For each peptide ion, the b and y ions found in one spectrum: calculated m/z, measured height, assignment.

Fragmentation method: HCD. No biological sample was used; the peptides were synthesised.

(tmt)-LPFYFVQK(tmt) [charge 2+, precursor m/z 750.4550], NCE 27
343.25 / 100% [b1+]
376.28 / 9% [y1+]
440.31 / 2% [b2+]
504.33 / 10% [y2+]
579.33 / 12% [y7++]
587.38 / 3% [b3+]
603.40 / 6% [y3+]
897.51 / 3% [b5+]
913.53 / 3% [y5+]
996.58 / 2% [b6+]
1124.63 / 2% [b7+]
1157.66 / 41% [y7+]

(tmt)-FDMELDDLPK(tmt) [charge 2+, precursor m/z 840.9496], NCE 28
376.28 / 18% [y1+]
377.24 / 15% [b1+]
473.33 / 93% [y2+]
492.27 / 51% [b2+]
586.41 / 100% [y3+]
595.32 / 1% [y8++]
623.31 / 9% [b3+]
701.44 / 34% [y4+]
752.35 / 18% [b4+]
816.47 / 11% [y5+]
865.43 / 9% [b5+]
929.55 / 10% [y6+]
980.46 / 25% [b6+]
1058.59 / 5% [y7+]
1095.49 / 61% [b7+]
1189.63 / 15% [y8+]
1208.57 / 23% [b8+]
1304.66 / 4% [y9+]
1305.62 / 3% [b9+]

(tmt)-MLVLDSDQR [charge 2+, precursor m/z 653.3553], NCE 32
175.12 / 9% [y1+]
303.18 / 100% [y2+]
361.21 / 15% [b1+]
474.29 / 16% [b2+]
505.24 / 25% [y4+]
573.36 / 20% [b3+]
620.26 / 2% [y5+]
686.45 / 9% [b4+]
733.35 / 5% [y6+]
801.47 / 28% [b5+]
832.42 / 5% [y7+]
888.51 / 3% [b6+]
945.50 / 8% [y8+]
1003.53 / 49% [b7+]
1131.59 / 3% [b8+]

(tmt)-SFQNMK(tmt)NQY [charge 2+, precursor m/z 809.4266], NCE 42
182.08 / 7% [y1+]
317.20 / 78% [b1+]
464.27 / 50% [b2+]
592.33 / 75% [b3+]
597.84 / 16% [b6++]
654.86 / 15% [b7++]
706.37 / 100% [b4+]
781.44 / 22% [y4+]
837.41 / 49% [b5+]
912.48 / 13% [y5+]
1026.52 / 21% [y6+]
1154.58 / 15% [y7+]

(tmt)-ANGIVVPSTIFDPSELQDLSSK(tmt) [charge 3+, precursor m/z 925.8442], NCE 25
376.28 / 17% [y1+]
463.31 / 21% [y2+]
550.34 / 34% [y3+]
585.36 / 7% [b4+]
663.42 / 14% [y4+]
666.86 / 45% [y10++]
684.42 / 24% [b5+]
724.38 / 7% [y11++]
778.45 / 24% [y5+]
783.49 / 100% [b6+]
797.91 / 3% [y12++]
906.51 / 28% [y6+]
967.58 / 3% [b8+]
997.02 / 7% [y16++]
1019.59 / 17% [y7+]
1068.63 / 7% [b9+]
1148.64 / 3% [y8+]
1181.71 / 14% [b10+]
1235.67 / 3% [y9+]
1328.78 / 14% [b11+]
1332.72 / 31% [y10+]
1443.80 / 34% [b12+]
1447.75 / 10% [y11+]
1594.82 / 10% [y12+]